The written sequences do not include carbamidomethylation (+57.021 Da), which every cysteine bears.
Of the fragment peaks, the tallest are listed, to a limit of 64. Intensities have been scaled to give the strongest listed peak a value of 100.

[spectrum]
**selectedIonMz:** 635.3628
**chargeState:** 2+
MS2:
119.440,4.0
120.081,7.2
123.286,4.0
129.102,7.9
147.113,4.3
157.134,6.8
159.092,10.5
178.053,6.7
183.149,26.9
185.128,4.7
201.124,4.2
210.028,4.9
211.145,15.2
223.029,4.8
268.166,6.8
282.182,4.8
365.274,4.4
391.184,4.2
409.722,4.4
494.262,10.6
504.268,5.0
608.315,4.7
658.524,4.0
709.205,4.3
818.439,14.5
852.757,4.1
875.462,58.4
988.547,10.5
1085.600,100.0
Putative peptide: LAPLGPLNPSYK
Est. probability: 99%
Not ruled out: none
Chemical formula: C60H96N14O16
Mass error: -1.4 ppm
Share of listed intensity explained: 78%
Cleavages seen: 6 of 11
Protein: MAP7 domain-containing protein 2 (MAP7D2, Q96T17)
Position in protein: 206-217
Neutral mass: 1268.711 Da
Peak identities: y1 (147.113), y4 (494.262), y7 (818.439), y7(2+) (409.722), y8 (875.462), y9 (988.547), y10 (1085.600), b2 (185.128), b3 (282.182), y1-18 (129.102), a2 (157.134), int PL-28 (183.149), int PL (211.145), int PLG (268.166)

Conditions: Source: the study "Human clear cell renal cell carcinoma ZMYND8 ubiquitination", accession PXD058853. The material is from Homo sapiens. 293T cells expressing HA- or Flag-tagged ZMYND8, ubiquitin and SPOP; anti-HA/anti-Flag agarose pull-down, SDS elution, trypsin digestion; EASY-nLC 1200 reversed-phase nanoLC, Orbitrap Exploris 480, HCD MS/MS, data-dependent acquisition. The sample: strain: HEK293T; material: cell lysate immunoprecipitate; genotype: overexpression of tagged ZMYND8, ubiquitin and SPOP. Peptides were produced with trypsin as the protease. Peaks come from MaxQuant's processed lists, in which most multiply charged fragments are given as 1+.